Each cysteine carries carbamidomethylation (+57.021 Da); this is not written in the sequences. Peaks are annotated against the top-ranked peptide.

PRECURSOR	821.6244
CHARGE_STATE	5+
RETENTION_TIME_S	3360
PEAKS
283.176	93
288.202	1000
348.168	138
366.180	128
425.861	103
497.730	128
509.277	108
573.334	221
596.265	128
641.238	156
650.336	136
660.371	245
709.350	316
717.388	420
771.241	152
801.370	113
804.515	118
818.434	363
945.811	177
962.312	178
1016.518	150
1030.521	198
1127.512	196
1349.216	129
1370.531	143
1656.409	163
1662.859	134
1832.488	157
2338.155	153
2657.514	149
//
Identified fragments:
mz,ion
288.20,y2
573.33,y5
660.37,y6
717.39,y7
818.43,y8
366.18,b3
596.27,b5
709.35,b6
348.17,b3-H2O
497.73,b9-NH3++
283.18,internal PGK
Assignment: HEVTEISNTDVETQPGKTVIRLPSGSGPASPTTGSAVDIR, probability 60%; something else, probability 40%
Precursor neutral mass: 4103.086 Da

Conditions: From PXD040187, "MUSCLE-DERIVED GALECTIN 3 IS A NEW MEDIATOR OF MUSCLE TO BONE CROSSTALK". Species of origin: Mus musculus. The study asks whether galectin-3 released by differentiating or mechanically strained muscle cells acts as a myokine that impairs osteoblast differentiation. Proteomics covered secretomes of differentiating C2C12 myoblasts and lysates of MC-3T3 osteoblast progenitors differentiated for 0 or 3 days with or without recombinant galectin-3. Cell proteins acetone-precipitated, dissolved in urea, trypsin-digested, reduced with DTT, alkylated with IAA, C18 cleanup; C18 Hypersil Gold 90 min gradient; Q Exactive DDA top7, CID with ion-trap fragment spectra; spectral counting. The digest was prepared with trypsin. Instrument of acquisition: Q Exactive.